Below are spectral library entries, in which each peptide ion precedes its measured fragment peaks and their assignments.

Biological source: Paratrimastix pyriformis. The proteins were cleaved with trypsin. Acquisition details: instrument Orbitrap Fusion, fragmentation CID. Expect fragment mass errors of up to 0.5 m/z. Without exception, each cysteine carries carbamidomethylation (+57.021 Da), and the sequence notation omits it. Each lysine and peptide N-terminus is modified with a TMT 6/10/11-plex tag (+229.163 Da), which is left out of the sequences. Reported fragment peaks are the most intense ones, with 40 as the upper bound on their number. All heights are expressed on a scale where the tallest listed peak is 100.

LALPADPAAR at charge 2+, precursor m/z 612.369
230.17 3
315.35 2 <a1>
343.28 5 <b1>
376.42 1
397.18 2
405.45 1
414.26 97 <y4 or b2>
415.11 6
442.21 1
479.97 1
499.31 1
527.36 12 <b3>
528.29 1 <b3 isotope>
534.29 1
580.28 2
581.69 1
591.40 2
594.24 1
596.00 2
600.42 2 <y6>
603.34 3 <prec-H2O 2+>
697.40 6 <y7>
782.21 1
809.41 1
810.46 100 <y8>
812.17 1
819.47 2
881.42 7 <y9>
994.53 1
1049.55 1
1066.62 2
1068.66 1
Posterior probability: 0.99

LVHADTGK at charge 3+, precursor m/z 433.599
230.25 5
248.29 3
258.67 4
268.03 7
276.26 10
290.29 70 <b3 2+>
291.00 5
311.81 4
316.28 5
325.84 29 <b4 2+>
343.07 6 <b1>
351.75 19 <y5-H2O 2+>
376.31 8 <y1>
383.28 100 <b5 2+>
401.29 20
410.76 3
411.72 4
413.13 3
418.83 4
419.95 5
421.70 7
424.82 21 <b6-H2O 2+>
427.65 83 <prec-H2O 3+>
441.65 3
442.33 30 <b2>
443.46 4 <b2 isotope>
453.32 4
462.35 4 <b7 2+>
495.07 5
534.26 39 <y3>
535.20 6 <y3 isotope>
571.13 8
579.34 29 <b3>
580.42 3 <b3 isotope>
631.28 6
649.22 31 <y4>
650.42 7
691.05 3
702.45 3
720.33 13 <y5>
Posterior probability: 0.99

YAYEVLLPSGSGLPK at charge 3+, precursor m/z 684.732
247.17 5
472.57 10
473.33 96 <y2>
474.32 13 <y2 isotope>
477.30 8 <y8-H2O 2+>
480.96 7
484.82 20 <b6 2+>
486.32 44 <y8 2+>
499.25 22
541.51 21 <b7 2+>
542.92 5 <y9 2+>
546.21 6
551.16 7
583.79 5
586.20 8
595.05 12
619.32 5
635.86 5
643.43 8 <y4>
651.47 10
652.73 6
666.99 5
668.83 6
672.88 19
675.83 5
725.02 26 <b12-H2O 2+>
730.32 7 <y5>
733.96 11 <b12 2+>
742.52 7
751.40 8
781.24 5
790.56 100 <b13 2+>
815.51 6
855.38 6 <b5>
968.51 15 <b6>
971.58 19 <y8>
1023.69 5
1081.64 51 <b7>
1082.75 15 <b7 isotope>
1122.72 16
Posterior probability: 0.99